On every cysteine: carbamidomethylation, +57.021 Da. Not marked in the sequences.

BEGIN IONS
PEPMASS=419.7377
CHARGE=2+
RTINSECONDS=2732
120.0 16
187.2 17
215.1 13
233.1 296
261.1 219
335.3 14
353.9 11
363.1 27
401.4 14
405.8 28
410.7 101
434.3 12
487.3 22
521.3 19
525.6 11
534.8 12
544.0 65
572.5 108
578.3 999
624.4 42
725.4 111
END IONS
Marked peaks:
* 578.3 = y6
* 233.1 = a2
* 261.1 = b2
* 725.4 = y7
* 410.7 = precursor-H2O(2+)
* 363.1 = y7(2+)
* 487.3 = b5-NH3
* 335.3 = y3
Best match: LFGSVSTK (prob. 0.99)
Modified residues: none; Elemental formula: C38H63N9O12; Calculated mass: 837.4596 Da; Explained intensity: 83%; Backbone bonds with an ion: 3 of 7; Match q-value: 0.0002; Organism: Staphylococcus aureus; Observed mass: 837.461 Da; Residues whose order the peaks leave open: G3-V5, S6-K8

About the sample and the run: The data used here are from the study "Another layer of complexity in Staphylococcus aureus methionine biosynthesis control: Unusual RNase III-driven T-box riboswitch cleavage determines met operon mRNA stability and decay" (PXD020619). The biological source of the sample is Staphylococcus aureus subsp. aureus str. Newman. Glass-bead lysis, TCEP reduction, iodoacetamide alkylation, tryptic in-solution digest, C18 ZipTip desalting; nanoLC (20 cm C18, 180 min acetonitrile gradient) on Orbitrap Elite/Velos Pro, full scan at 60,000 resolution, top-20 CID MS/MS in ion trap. Protease used: trypsin. Precursor fragmentation: CID. MS2 resolution: low (0.5 m/z tolerance).